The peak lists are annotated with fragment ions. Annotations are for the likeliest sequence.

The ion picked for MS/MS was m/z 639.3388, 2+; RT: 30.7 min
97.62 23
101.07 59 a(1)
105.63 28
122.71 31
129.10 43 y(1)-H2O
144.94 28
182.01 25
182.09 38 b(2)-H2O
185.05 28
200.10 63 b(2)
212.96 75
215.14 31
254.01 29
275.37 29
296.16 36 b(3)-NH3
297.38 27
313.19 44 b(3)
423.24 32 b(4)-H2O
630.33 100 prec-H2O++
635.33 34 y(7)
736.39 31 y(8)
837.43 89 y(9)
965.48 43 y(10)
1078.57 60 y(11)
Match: QALQTTSLGGSSK, probability 90%
Modifications: none | Molecular formula: C52H92N16O21 | Matched intensity: 65% | Bond coverage: 5 of 12 | Precursor neutral mass: 1276.663 Da | Order not fixed by the main ion series: Q1-A2, S7-K13

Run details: Sample: Bos taurus. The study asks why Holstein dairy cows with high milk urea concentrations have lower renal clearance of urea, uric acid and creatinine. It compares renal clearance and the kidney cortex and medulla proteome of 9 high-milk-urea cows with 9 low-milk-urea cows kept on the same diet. Conditions of this sample: strain: German Holstein; material: kidney cortex and medulla; medium: total mixed ration, 15% crude protein. The proteins had been digested by trypsin. Note that the instrument was Q Exactive HF.